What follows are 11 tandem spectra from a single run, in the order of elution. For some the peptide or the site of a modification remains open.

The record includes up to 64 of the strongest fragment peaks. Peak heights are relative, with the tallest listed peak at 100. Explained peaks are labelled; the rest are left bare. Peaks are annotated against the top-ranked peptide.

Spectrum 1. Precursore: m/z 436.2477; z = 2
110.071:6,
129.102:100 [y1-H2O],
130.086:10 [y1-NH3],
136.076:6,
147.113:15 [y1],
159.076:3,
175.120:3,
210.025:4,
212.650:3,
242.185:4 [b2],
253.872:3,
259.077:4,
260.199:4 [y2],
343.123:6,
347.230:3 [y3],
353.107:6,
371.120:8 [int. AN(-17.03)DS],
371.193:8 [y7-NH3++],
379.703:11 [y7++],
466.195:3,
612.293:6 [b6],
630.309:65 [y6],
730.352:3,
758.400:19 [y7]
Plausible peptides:
#1 LKAN(-17.03)DSLK (leaning)

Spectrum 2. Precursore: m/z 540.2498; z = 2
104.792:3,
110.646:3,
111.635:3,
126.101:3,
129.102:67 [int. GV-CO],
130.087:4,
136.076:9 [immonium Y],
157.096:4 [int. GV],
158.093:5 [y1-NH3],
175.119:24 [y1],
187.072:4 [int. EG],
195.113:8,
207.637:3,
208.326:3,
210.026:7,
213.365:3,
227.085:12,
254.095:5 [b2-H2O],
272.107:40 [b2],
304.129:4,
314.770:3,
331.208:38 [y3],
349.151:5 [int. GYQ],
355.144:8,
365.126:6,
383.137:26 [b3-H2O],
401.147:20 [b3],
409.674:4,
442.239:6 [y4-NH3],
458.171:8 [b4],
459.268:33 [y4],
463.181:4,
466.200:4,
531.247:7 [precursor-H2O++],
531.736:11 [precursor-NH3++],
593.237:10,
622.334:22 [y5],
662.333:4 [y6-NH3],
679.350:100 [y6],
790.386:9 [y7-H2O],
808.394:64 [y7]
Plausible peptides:
#1 C(+39.99)KEGYQGVR (leaning)

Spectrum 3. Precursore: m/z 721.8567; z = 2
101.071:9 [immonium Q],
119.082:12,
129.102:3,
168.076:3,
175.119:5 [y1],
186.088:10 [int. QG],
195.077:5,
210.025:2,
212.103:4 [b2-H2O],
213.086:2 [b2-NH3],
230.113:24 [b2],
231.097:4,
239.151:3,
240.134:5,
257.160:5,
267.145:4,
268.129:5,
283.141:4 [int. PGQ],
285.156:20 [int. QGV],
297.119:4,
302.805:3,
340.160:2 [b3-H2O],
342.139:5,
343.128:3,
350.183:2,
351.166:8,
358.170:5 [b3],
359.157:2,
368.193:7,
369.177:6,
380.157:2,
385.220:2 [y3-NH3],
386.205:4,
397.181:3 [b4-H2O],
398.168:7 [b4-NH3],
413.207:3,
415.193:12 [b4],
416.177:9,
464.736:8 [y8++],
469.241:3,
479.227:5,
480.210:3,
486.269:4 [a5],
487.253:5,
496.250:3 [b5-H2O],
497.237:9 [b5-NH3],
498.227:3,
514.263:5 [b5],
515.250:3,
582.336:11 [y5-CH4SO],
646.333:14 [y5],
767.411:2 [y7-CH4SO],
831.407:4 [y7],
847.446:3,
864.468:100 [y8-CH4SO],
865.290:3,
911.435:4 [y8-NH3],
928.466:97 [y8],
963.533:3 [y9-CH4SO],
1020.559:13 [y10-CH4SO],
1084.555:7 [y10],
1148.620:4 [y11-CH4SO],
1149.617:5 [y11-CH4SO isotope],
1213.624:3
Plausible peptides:
#1 TQQGVPGQPM(+15.99)NLR selected as M+1 (leaning)
#2 TQQ(+0.98)GVPGQPM(+15.99)NLR (doubtful)

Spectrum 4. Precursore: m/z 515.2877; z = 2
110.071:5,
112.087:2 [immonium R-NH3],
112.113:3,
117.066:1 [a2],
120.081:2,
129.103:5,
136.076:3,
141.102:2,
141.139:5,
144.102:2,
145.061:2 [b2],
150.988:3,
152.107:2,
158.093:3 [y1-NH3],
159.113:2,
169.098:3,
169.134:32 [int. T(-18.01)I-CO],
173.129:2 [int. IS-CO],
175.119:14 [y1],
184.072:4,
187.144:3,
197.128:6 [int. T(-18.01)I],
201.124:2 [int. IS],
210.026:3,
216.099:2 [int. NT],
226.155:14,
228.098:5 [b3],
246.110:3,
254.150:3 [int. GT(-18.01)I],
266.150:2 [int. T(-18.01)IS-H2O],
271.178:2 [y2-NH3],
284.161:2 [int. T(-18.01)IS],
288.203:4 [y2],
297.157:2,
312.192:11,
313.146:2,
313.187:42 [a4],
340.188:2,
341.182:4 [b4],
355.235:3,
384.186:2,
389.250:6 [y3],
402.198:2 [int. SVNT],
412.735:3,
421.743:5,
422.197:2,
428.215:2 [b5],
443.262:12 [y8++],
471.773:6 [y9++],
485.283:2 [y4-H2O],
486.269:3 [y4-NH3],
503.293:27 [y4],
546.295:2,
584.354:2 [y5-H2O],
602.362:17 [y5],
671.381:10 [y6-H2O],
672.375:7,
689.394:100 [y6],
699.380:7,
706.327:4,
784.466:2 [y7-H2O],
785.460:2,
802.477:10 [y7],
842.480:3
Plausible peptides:
#1 SGT(-18.01)ISVNTLR (fairly confident)
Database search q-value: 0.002

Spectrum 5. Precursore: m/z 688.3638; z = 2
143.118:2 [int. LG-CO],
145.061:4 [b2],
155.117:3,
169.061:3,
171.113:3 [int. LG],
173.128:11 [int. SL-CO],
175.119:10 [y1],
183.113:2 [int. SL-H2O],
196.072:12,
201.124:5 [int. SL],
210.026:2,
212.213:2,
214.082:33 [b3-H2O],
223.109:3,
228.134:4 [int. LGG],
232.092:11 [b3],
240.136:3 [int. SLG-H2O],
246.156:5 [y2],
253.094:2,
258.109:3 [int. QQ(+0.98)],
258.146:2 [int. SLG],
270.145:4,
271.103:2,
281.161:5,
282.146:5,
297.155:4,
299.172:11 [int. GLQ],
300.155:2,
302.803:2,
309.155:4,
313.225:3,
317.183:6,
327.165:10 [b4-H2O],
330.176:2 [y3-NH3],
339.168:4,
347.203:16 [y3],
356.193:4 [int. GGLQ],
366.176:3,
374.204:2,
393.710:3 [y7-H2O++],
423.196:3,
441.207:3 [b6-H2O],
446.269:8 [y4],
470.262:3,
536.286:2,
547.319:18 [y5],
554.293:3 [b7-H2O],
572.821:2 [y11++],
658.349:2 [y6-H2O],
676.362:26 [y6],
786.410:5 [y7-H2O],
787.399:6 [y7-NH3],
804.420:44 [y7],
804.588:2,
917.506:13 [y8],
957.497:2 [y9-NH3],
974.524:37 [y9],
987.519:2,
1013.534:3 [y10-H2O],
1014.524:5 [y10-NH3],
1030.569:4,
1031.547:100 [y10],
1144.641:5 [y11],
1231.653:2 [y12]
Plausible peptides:
#1 GSSLGGLQQ(+0.98)TVTAR (confident)
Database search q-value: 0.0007

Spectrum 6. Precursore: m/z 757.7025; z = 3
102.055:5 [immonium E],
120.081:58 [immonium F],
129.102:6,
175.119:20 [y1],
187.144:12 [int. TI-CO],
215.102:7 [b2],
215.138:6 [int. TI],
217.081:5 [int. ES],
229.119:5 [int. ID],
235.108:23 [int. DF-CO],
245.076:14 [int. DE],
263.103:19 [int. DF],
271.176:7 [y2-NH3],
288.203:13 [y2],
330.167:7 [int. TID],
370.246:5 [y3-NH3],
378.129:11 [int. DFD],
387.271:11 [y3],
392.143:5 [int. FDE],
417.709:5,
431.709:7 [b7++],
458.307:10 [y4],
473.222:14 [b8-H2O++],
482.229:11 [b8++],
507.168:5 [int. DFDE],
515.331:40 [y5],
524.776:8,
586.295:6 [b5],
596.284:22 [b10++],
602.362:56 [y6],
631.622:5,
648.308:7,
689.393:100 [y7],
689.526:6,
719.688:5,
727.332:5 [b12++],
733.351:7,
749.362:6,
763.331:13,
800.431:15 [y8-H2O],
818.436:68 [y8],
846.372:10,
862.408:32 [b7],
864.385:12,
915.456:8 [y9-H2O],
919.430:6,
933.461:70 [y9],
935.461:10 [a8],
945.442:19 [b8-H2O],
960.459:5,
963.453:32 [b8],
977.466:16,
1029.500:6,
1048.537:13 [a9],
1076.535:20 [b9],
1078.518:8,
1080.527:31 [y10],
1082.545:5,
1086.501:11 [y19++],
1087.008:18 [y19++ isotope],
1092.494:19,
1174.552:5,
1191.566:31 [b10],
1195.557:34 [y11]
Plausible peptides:
#1 VN(+0.98)SQRFETIDFDESSGAVLR (fairly confident)
#2 VNSQ(+0.98)RFETIDFDESSGAVLR (doubtful)

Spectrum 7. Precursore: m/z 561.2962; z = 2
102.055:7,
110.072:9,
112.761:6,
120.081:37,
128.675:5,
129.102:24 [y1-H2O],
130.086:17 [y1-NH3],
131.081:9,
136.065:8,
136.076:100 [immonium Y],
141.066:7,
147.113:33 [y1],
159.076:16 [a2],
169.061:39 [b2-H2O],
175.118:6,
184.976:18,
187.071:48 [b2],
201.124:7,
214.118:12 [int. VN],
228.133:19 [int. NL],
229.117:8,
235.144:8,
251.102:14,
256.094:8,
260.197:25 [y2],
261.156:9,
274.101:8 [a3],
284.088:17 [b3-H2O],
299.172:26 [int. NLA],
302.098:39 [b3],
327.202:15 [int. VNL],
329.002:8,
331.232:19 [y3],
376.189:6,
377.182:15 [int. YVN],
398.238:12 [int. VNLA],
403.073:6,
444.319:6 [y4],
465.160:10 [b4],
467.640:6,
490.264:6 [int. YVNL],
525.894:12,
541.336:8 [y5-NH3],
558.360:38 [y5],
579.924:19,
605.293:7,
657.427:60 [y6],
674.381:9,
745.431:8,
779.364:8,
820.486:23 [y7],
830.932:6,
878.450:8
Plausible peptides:
#1 (+27.99)-SADYVNLALK (fairly confident)
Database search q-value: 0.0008

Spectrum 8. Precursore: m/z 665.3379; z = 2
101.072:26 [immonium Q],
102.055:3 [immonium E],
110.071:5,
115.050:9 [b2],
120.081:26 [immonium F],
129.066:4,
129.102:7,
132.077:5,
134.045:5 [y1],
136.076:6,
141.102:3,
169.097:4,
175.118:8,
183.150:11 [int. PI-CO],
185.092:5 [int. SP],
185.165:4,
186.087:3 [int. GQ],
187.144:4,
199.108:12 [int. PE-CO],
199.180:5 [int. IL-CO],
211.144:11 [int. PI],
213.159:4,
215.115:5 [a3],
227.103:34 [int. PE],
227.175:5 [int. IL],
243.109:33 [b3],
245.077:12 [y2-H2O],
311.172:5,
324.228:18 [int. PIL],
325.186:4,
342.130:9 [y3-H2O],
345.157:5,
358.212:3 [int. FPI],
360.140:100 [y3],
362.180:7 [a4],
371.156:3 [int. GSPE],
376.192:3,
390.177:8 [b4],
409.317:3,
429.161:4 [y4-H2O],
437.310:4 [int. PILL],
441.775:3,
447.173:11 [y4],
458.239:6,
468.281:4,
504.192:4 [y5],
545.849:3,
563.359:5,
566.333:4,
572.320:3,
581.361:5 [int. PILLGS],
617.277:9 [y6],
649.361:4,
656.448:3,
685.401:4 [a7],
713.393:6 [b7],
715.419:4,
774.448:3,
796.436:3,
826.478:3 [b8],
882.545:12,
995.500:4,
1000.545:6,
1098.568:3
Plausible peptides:
#1 GGQFPILLGSPED (confident)
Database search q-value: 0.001

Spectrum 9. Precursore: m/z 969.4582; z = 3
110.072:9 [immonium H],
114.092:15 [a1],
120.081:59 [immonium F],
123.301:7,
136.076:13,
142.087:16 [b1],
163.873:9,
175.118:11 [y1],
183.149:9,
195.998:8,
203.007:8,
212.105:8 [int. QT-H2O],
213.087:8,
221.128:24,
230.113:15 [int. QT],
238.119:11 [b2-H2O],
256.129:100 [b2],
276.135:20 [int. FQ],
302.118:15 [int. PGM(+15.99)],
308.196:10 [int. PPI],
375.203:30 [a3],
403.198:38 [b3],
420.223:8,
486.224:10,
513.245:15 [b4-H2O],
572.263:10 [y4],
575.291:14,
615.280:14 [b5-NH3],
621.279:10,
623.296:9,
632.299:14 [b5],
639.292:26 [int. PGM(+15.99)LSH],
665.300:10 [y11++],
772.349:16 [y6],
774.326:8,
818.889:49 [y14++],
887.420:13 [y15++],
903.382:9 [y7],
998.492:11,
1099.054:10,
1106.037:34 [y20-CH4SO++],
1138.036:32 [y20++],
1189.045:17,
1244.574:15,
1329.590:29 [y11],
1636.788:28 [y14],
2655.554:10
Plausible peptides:
#1 (+27.99)-INFQTPGM(+15.99)LSHPPIPITDMAEHMER (doubtful)

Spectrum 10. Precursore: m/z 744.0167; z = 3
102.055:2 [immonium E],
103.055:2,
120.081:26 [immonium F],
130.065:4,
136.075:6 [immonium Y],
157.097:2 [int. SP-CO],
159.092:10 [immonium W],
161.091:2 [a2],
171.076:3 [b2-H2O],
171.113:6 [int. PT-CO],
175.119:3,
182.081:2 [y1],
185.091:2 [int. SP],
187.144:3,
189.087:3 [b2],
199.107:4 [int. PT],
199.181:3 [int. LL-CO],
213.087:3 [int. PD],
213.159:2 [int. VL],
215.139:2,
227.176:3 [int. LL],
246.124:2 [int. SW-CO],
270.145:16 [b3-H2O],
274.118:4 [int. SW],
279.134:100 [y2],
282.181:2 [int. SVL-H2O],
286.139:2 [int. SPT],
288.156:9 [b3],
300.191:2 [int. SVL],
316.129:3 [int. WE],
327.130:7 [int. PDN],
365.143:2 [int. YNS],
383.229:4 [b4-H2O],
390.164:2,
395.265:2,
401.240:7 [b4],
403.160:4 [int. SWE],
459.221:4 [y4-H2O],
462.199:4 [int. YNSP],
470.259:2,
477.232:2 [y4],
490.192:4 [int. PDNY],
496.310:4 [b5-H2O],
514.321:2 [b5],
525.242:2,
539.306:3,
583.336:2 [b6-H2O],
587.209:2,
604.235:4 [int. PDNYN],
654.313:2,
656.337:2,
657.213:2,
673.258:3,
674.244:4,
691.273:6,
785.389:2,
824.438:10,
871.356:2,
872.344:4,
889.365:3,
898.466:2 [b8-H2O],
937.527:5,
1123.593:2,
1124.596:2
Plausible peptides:
#1 TSVLLSWEFPDNYNSPTPY (fairly confident)
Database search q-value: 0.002

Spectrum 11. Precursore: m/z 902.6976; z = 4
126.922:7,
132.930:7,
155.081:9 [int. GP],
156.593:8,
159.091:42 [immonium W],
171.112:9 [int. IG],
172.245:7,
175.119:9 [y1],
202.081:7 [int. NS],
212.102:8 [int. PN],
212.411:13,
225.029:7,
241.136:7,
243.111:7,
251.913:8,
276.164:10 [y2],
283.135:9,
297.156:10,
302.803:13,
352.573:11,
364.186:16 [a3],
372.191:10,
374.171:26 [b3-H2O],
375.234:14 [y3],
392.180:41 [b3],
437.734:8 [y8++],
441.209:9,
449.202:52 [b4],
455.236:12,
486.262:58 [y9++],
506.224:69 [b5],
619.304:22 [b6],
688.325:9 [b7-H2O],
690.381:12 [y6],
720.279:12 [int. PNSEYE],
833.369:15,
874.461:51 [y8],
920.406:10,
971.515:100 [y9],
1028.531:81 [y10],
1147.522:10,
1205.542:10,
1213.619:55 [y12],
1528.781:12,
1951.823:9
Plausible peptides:
#1 (+27.99)-YSIGGLSPNSEYEIWVSAVNSIGQGPPSESVVTR (tentative)

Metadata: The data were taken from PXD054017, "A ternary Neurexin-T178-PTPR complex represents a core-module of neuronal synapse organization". Species listed for the study: Mus musculus and Rattus norvegicus. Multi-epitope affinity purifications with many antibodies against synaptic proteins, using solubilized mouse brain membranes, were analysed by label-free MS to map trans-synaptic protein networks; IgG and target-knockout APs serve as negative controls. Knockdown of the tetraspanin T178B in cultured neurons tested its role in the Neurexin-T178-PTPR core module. The protease used was trypsin.